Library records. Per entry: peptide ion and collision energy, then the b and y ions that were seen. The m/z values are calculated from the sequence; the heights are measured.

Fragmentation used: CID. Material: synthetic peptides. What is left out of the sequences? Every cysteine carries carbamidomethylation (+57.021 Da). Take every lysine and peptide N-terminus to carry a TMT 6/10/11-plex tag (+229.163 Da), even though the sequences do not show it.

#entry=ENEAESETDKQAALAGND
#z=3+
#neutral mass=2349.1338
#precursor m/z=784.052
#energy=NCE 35
248.088 : 1% <y2>,
305.109 : 4% <y3>,
359.213 : 4% <b1>,
376.146 : 9% <y4>,
489.230 : 10% <y5>,
558.814 : 1% <y9²⁺>,
560.267 : 7% <y6>,
602.298 : 2% <b3>,
616.328 : 9% <y10²⁺>,
631.305 : 6% <y7>,
673.335 : 2% <b4>,
731.373 : 2% <y12²⁺>,
759.363 : 7% <y8>,
796.396 : 13% <b10²⁺>,
802.378 : 3% <b5>,
860.426 : 26% <b11²⁺>,
889.410 : 2% <b6>,
895.944 : 39% <b12²⁺>,
931.463 : 77% <b13²⁺>,
988.005 : 100% <b14²⁺>,
1018.453 : 2% <b7>,
1023.523 : 80% <b15²⁺>,
1052.034 : 17% <b16²⁺>,
1234.527 : 1% <b9>

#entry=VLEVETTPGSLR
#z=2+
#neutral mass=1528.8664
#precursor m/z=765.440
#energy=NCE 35
288.203 : 2% <y2>,
329.239 : 49% <b1>,
375.235 : 3% <y3>,
432.257 : 2% <y4>,
442.323 : 38% <b2>,
529.309 : 42% <y5>,
544.783 : 1% <y10²⁺>,
571.365 : 87% <b3>,
601.325 : 1% <y11²⁺>,
630.357 : 18% <y6>,
670.434 : 40% <b4>,
731.405 : 63% <y7>,
799.476 : 59% <b5>,
860.447 : 46% <y8>,
900.524 : 28% <b6>,
959.516 : 70% <y9>,
1001.572 : 34% <b7>,
1088.558 : 50% <y10>,
1155.646 : 15% <b9>,
1201.642 : 100% <y11>,
1242.678 : 6% <b10>,
1355.762 : 10% <b11>

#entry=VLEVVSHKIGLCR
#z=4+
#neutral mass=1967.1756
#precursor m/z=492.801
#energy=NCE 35
175.119 : 1% <y1>,
329.239 : 2% <b1>,
335.150 : 1% <y2>,
371.557 : 16% <y7³⁺>,
400.568 : 22% <y8³⁺>,
433.590 : 13% <y9³⁺>,
442.323 : 7% <b2>,
448.234 : 3% <y3>,
450.955 : 63% <b8³⁺>,
466.613 : 34% <y10³⁺>,
497.300 : 4% <b7²⁺>,
505.255 : 17% <y4>,
507.657 : 6% <b10³⁺>,
545.352 : 2% <b11³⁺>,
547.322 : 1% <y12³⁺>,
556.832 : 45% <y7²⁺>,
571.365 : 34% <b3>,
598.695 : 3% <b12³⁺>,
600.348 : 100% <y8²⁺>,
618.339 : 20% <y5>,
649.882 : 15% <y9²⁺>,
670.434 : 35% <b4>,
699.416 : 4% <y10²⁺>,
769.502 : 10% <b5>,
820.479 : 2% <y12²⁺>,
856.534 : 6% <b6>

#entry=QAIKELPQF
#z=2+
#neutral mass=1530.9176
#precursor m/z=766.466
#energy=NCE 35
294.145 : 1% <y2>,
358.229 : 8% <b1>,
391.198 : 19% <y3>,
429.266 : 7% <b2>,
450.308 : 8% <b4²⁺>,
504.282 : 3% <y4>,
514.829 : 73% <b5²⁺>,
542.350 : 8% <b3>,
571.371 : 100% <b6²⁺>,
619.897 : 11% <b7²⁺>,
683.927 : 30% <b8²⁺>,
899.608 : 4% <b4>,
990.582 : 8% <y6>,
1028.651 : 18% <b5>,
1103.666 : 4% <y7>,
1141.734 : 50% <b6>,
1174.703 : 8% <y8>

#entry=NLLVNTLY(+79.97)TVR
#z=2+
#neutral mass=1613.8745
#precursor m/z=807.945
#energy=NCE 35
274.187 : 4% <y2>,
344.213 : 55% <b1>,
375.235 : 7% <y3>,
457.297 : 72% <b2>,
473.723 : 1% <y7²⁺>,
570.381 : 100% <b3>,
618.265 : 17% <y4>,
669.450 : 82% <b4>,
731.349 : 17% <y5>,
783.493 : 34% <b5>,
832.396 : 25% <y6>,
884.540 : 20% <b6>,
946.439 : 80% <y7>,
997.624 : 18% <b7>,
1045.508 : 82% <y8>,
1158.592 : 64% <y9>,
1240.654 : 11% <b8>,
1271.676 : 29% <y10>,
1341.702 : 5% <b9>,
1440.770 : 13% <b10>

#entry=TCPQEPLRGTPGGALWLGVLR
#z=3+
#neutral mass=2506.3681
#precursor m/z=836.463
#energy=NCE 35
331.218 : 13% <b1>,
444.293 : 13% <y4>,
491.249 : 33% <b2>,
557.377 : 20% <y5>,
569.840 : 27% <y11²⁺>,
606.324 : 20% <b8²⁺>,
620.364 : 7% <y12²⁺>,
634.835 : 13% <b9²⁺>,
685.358 : 33% <b10²⁺>,
716.360 : 33% <b4>,
726.925 : 7% <y14²⁺>,
733.885 : 7% <b11²⁺>,
743.456 : 20% <y6>,
762.396 : 13% <b12²⁺>,
783.467 : 20% <y15²⁺>,
790.906 : 13% <b13²⁺>,
826.425 : 20% <b14²⁺>,
845.402 : 80% <b5>,
856.540 : 40% <y7>,
882.967 : 60% <b15²⁺>,
896.515 : 7% <y17²⁺>,
927.577 : 7% <y8>,
960.544 : 7% <y18²⁺>,
976.007 : 47% <b16²⁺>,
984.599 : 7% <y9>,
1009.071 : 100% <y19²⁺>,
1032.549 : 33% <b17²⁺>,
1041.620 : 13% <y10>,
1055.539 : 13% <b7>,
1061.059 : 33% <b18²⁺>,
1089.086 : 67% <y20²⁺>,
1110.594 : 33% <b19²⁺>,
1138.673 : 80% <y11>,
1167.135 : 33% <b20²⁺>,
1296.742 : 40% <y13>

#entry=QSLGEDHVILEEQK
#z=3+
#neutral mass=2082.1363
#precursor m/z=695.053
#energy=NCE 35
358.229 : 1% <b1>,
376.276 : 18% <y1>,
438.255 : 3% <y5²⁺>,
498.751 : 99% <b7²⁺>,
504.334 : 22% <y2>,
544.332 : 2% <y7²⁺>,
548.285 : 100% <b8²⁺>,
558.345 : 2% <b3>,
604.827 : 90% <b9²⁺>,
612.861 : 7% <y8²⁺>,
615.366 : 5% <b4>,
633.377 : 32% <y3>,
661.369 : 52% <b10²⁺>,
670.375 : 5% <y9²⁺>,
725.891 : 39% <b11²⁺>,
744.409 : 12% <b5>,
762.419 : 44% <y4>,
763.407 : 15% <y11²⁺>,
790.412 : 34% <b12²⁺>,
819.949 : 1% <y12²⁺>,
854.441 : 25% <b13²⁺>,
859.436 : 26% <b6>,
863.465 : 5% <y13²⁺>,
875.504 : 48% <y5>,
988.588 : 39% <y6>,
996.495 : 6% <b7>,
1087.656 : 5% <y7>,
1095.563 : 4% <b8>,
1208.647 : 1% <b9>

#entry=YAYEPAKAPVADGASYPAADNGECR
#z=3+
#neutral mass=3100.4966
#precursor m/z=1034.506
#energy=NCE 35
335.150 : 3% <y2>,
393.234 : 3% <b1>,
464.271 : 6% <b2>,
521.214 : 3% <y4>,
627.334 : 7% <b3>,
635.257 : 36% <y5>,
641.366 : 14% <b7²⁺>,
655.775 : 1% <y12²⁺>,
676.884 : 13% <b8²⁺>,
725.411 : 7% <b9²⁺>,
741.799 : 3% <y14²⁺>,
750.284 : 8% <y6>,
756.377 : 18% <b4>,
774.945 : 9% <b10²⁺>,
777.318 : 2% <y15²⁺>,
810.464 : 4% <b11²⁺>,
821.321 : 8% <y7>,
826.852 : 4% <y16²⁺>,
867.977 : 100% <b12²⁺>,
875.378 : 6% <y17²⁺>,
892.358 : 5% <y8>,
896.488 : 13% <b13²⁺>,
910.897 : 8% <y18²⁺>,
924.466 : 9% <b6>,
932.006 : 14% <b14²⁺>,
975.522 : 15% <b15²⁺>,
989.411 : 37% <y9>,
1057.054 : 12% <b16²⁺>,
1089.526 : 3% <y19²⁺>,
1105.580 : 1% <b17²⁺>,
1125.045 : 2% <y20²⁺>,
1141.099 : 5% <b18²⁺>,
1152.474 : 5% <y10>,
1173.571 : 25% <y21²⁺>,
1176.617 : 11% <b19²⁺>,
1234.131 : 40% <b20²⁺>,
1238.092 : 4% <y22²⁺>,
1239.506 : 8% <y11>,
1281.724 : 5% <b7>,
1291.152 : 8% <b21²⁺>,
1310.543 : 4% <y12>,
1319.663 : 12% <b22²⁺>,
1352.761 : 9% <b8>,
1355.142 : 5% <y24²⁺>,
1367.564 : 32% <y13>,
1384.184 : 8% <b23²⁺>,
1449.814 : 2% <b9>,
1464.200 : 9% <b24²⁺>,
1482.591 : 6% <y14>,
1553.629 : 7% <y15>,
1619.920 : 1% <b11>,
1652.697 : 2% <y16>,
1734.947 : 2% <b12>,
1749.750 : 5% <y17>,
1791.968 : 1% <b13>,
1820.787 : 4% <y18>

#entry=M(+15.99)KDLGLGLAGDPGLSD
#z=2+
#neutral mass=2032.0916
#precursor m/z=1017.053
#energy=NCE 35
488.235 : 28% <y5>,
603.262 : 1% <y6>,
651.896 : 3% <b8²⁺>,
687.415 : 6% <b9²⁺>,
715.926 : 2% <b10²⁺>,
731.321 : 2% <y8>,
773.439 : 100% <b11²⁺>,
821.966 : 2% <b12²⁺>,
844.405 : 1% <y9>,
849.490 : 10% <b3>,
850.476 : 7% <b13²⁺>,
901.426 : 3% <y10>,
907.018 : 13% <b14²⁺>,
950.534 : 9% <b15²⁺>,
962.575 : 3% <b4>,
1071.532 : 1% <y12>,
1132.680 : 4% <b6>,
1184.616 : 4% <y13>,
1189.702 : 2% <b7>,
1302.786 : 4% <b8>,
1373.823 : 5% <b9>,
1430.844 : 2% <b10>,
1545.871 : 27% <b11>

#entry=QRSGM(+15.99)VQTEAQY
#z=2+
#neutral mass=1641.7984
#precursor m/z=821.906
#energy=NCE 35
310.140 : 3% <y2>,
358.229 : 2% <b1>,
381.177 : 3% <y3>,
452.747 : 1% <b6²⁺>,
510.219 : 1% <y4>,
514.330 : 2% <b2>,
516.777 : 6% <b7²⁺>,
567.300 : 6% <b8²⁺>,
601.362 : 4% <b3>,
611.267 : 2% <y5>,
631.822 : 44% <b9²⁺>,
658.383 : 33% <b4>,
667.340 : 46% <b10²⁺>,
731.370 : 100% <b11²⁺>,
739.326 : 13% <y6>,
805.419 : 18% <b5>,
904.487 : 7% <b6>,
1032.546 : 15% <b7>,
1133.594 : 4% <b8>,
1262.636 : 13% <b9>,
1285.584 : 2% <y11>,
1333.673 : 16% <b10>,
1461.732 : 1% <b11>

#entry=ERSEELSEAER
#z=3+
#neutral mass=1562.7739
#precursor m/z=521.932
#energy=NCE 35
175.119 : 14% <y1>,
258.161 : 5% <b2²⁺>,
301.677 : 3% <b3²⁺>,
304.162 : 1% <y2>,
352.682 : 6% <y6²⁺>,
359.213 : 3% <b1>,
366.198 : 13% <b4²⁺>,
375.199 : 23% <y3>,
417.204 : 8% <y7²⁺>,
430.719 : 25% <b5²⁺>,
487.261 : 8% <b6²⁺>,
504.241 : 11% <y4>,
530.777 : 6% <b7²⁺>,
591.273 : 21% <y5>,
595.299 : 60% <b8²⁺>,
603.291 : 4% <y10²⁺>,
630.817 : 38% <b9²⁺>,
695.338 : 100% <b10²⁺>,
704.357 : 44% <y6>,
833.400 : 6% <y7>,
962.443 : 1% <y8>,
1049.475 : 2% <y9>

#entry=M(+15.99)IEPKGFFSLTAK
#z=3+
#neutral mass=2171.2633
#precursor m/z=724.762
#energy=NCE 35
548.361 : 100% <y3>,
619.332 : 100% <b3>,
748.477 : 100% <y5>,
841.998 : 100% <y11²⁺>,
899.005 : 100% <b12²⁺>

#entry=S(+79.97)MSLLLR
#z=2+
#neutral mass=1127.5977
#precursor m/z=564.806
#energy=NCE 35
175.119 : 53% <y1>,
288.203 : 41% <y2>,
301.205 : 5% <y5²⁺>,
366.725 : 2% <y6²⁺>,
397.169 : 54% <b1>,
401.287 : 82% <y3>,
514.371 : 58% <y4>,
528.209 : 9% <b2>,
601.403 : 46% <y5>,
615.241 : 8% <b3>,
728.325 : 28% <b4>,
732.444 : 100% <y6>,
841.409 : 79% <b5>,
954.493 : 64% <b6>

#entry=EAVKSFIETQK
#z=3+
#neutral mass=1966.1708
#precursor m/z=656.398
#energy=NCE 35
359.213 : 18% <b1>,
376.276 : 25% <y1>,
430.250 : 20% <b2>,
443.792 : 27% <b4²⁺>,
487.308 : 40% <b5²⁺>,
504.334 : 22% <y2>,
529.318 : 15% <b3>,
560.842 : 77% <b6²⁺>,
605.382 : 60% <y3>,
617.384 : 83% <b7²⁺>,
681.905 : 100% <b8²⁺>,
719.937 : 20% <y8²⁺>,
732.429 : 27% <b9²⁺>,
734.425 : 58% <y4>,
769.471 : 18% <y9²⁺>,
796.458 : 32% <b10²⁺>,
804.990 : 73% <y10²⁺>,
847.509 : 38% <y5>,
886.576 : 2% <b4>,
994.577 : 10% <y6>,
1081.609 : 15% <y7>,
1120.677 : 2% <b6>,
1233.761 : 5% <b7>,
1362.803 : 5% <b8>